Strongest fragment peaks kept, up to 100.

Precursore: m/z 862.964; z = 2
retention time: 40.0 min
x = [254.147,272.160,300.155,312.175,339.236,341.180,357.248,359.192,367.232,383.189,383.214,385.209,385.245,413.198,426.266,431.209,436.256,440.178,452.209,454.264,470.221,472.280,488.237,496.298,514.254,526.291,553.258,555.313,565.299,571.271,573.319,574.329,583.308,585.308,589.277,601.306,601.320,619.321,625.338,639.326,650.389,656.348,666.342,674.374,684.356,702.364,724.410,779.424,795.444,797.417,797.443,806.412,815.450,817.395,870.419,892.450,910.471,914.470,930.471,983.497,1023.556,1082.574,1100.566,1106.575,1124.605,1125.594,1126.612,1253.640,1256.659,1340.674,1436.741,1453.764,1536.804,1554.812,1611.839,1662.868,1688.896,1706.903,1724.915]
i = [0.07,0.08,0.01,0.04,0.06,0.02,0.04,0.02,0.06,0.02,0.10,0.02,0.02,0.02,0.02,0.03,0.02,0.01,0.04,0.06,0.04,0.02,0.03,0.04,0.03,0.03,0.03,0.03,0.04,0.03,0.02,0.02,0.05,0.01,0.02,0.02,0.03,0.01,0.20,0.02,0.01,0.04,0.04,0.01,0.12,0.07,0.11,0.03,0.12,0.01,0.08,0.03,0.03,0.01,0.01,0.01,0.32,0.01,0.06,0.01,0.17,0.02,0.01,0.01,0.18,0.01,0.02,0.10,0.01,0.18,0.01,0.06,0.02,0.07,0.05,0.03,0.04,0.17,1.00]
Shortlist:
#1 IGTLSETIDAVELAHR 99%
PTMs: none
Formula: C74H125N21O26
Calculated monoisotopic mass: 1723.9105 Da
Explained intensity: 78%
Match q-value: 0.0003
Protein's organism: Caulobacter vibrioides
Observed mass: 1723.913 Da
Cleavage: one end was not made by the enzyme
Annotated peaks:
312.175 → y2
383.214 → y3
496.298 → y4
625.338 → y5
724.410 → y6
795.444 → y7
910.471 → y8
1023.556 → y9
1124.605 → y10
1253.640 → y11
1340.674 → y12
1453.764 → y13
1554.812 → y14
1611.839 → y15
806.412 → y15²⁺
272.160 → b3
385.245 → b4
472.280 → b5
601.320 → b6
702.364 → b7
815.450 → b8
930.471 → b9
1100.566 → b11
892.450 → y8-H2O
1436.741 → y13-NH3
1536.804 → y14-H2O
797.417 → y15-H2O²⁺
254.147 → b3-H2O
367.232 → b4-H2O
454.264 → b5-H2O
583.308 → b6-H2O
684.356 → b7-H2O
797.443 → b8-H2O
983.497 → b10-H2O
1082.574 → b11-H2O
357.248 → a4
573.319 → a6
674.374 → a7
1724.915 → parent
300.155 → int. IDA
359.192 → int. GTLS

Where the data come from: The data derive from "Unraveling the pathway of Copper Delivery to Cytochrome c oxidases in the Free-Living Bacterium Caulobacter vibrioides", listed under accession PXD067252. The sample material stems from Caulobacter vibrioides NA1000. Experimental condition: strain: NA1000; material: whole cells. Digestion: trypsin. The experiment used timsTOF Pro as its mass spectrometer.